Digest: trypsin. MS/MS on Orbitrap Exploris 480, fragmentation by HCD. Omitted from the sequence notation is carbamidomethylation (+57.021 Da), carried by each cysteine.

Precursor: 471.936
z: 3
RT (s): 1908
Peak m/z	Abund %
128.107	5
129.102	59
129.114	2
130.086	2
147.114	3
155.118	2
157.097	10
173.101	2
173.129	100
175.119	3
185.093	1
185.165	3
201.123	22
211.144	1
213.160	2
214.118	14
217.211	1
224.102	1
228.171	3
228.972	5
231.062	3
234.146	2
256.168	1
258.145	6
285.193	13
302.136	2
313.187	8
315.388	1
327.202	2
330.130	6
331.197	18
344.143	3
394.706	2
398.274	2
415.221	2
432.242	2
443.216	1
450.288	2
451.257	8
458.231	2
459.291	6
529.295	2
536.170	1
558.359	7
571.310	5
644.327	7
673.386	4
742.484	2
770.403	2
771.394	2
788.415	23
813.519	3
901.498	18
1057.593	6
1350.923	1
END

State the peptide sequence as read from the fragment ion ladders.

Precursor at m/z 471.936 and 3+, hence neutral mass 1412.786 Da.

y ladder (C-terminus first), start = water + proton (19.018):
y1 147.114: +128.096 = K
y2 234.146: +87.032 = S
y3 331.197: +97.051 = P
y4 459.291: +128.094 = K
y5 558.359: +99.068 = V
y6 673.386: +115.027 = D
y7 788.415: +115.029 = possibly D
y8 901.498: +113.083 = L/I
y? 1057.593: +156.095 = possibly R, or G + V
Spacing between the final y ion and MH+: 356.20 = an unassigned stretch

b series (read from the N-terminus; start 1.007, a proton):
b2 201.123: +200.116 = possibly L/I + S, or T + V
b3 258.145: +57.022 = G

From b 258.145, y 1057.593 and the neutral mass: 99.06 = V

So far the sequence reads [200.116]GV[156.095]L[115.029]DVKPSK, with masses in place of the unread parts. I and L are not distinguished.

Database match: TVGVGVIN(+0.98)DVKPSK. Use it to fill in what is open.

200.116 = TV (calculated 200.116)
156.095 = GV (calculated 156.090)
115.029 = N(+0.98) (calculated 115.027)
Total: 1412.787 Da calculated, 1412.786 Da from the precursor.

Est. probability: 99%
Ions assigned: y(1) at 147.114, y(2) at 234.146, y(3) at 331.197, y(4) at 459.291, y(5) at 558.359, y(6) at 673.386, y(7) at 788.415, y(7)++ at 394.706, y(8) at 901.498, y(8)++ at 451.257, y(10) at 1057.593, y(10)++ at 529.295, b(2) at 201.123, b(3) at 258.145, y(1)-H2O at 129.102, y(1)-NH3 at 130.086, y(3)-H2O at 313.187, y(3)-H2O++ at 157.097, y(7)-H2O at 770.403, y(7)-NH3 at 771.394, a(2) at 173.129, int PS at 185.093, int VI-CO at 185.165, int VI at 213.160, int GVG at 214.118, int VK at 228.171, int N(+0.98)D at 231.062, int N(+0.98)DV at 330.130, int IN(+0.98)D at 344.143, int VIN(+0.98)D at 443.216